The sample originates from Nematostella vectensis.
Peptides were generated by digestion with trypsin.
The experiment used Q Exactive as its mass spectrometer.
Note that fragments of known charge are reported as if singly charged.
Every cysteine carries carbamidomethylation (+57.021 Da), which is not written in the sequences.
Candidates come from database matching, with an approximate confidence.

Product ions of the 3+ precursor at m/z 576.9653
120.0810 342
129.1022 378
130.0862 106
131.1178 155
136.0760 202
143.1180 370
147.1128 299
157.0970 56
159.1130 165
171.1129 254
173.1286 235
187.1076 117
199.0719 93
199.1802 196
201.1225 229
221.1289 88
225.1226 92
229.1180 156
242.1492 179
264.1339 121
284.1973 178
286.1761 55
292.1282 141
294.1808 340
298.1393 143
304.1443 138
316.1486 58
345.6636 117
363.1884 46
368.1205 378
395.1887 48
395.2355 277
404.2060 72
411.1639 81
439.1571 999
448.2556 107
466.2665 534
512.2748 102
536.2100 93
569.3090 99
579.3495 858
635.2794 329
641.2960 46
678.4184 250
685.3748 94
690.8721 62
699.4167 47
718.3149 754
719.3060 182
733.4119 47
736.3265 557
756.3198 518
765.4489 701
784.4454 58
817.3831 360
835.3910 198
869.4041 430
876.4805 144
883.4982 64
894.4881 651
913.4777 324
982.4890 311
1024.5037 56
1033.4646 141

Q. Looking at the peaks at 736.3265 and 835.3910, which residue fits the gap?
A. The spacing of 99.0645 matches valine (V), whose residue mass is 99.0684.

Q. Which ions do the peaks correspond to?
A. 120.0810 F immonium, 129.1022 y1-H2O, 130.0862 y1-NH3, 147.1128 y1, 159.1130 int SV-CO, 173.1286 int VT-CO, 187.1076 int SV, 201.1225 int VT, 225.1226 y4-NH3 2+, 229.1180 int VE, 284.1973 int VIA, 286.1761 int IAT, 294.1808 y2, 298.1393 int VES-H2O, 316.1486 int VES, 368.1205 b3, 411.1639 a4, 439.1571 b4, 448.2556 y4-H2O, 466.2665 y4, 536.2100 b5, 579.3495 y5, 635.2794 b6, 678.4184 y6, 718.3149 b7-H2O, 736.3265 b7, 765.4489 y7, 817.3831 b8-H2O, 835.3910 b8, 876.4805 y8-H2O, 894.4881 y8, 1033.4646 b10-H2O

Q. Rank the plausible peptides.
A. DDHAPVTVESVIATFK, 0.99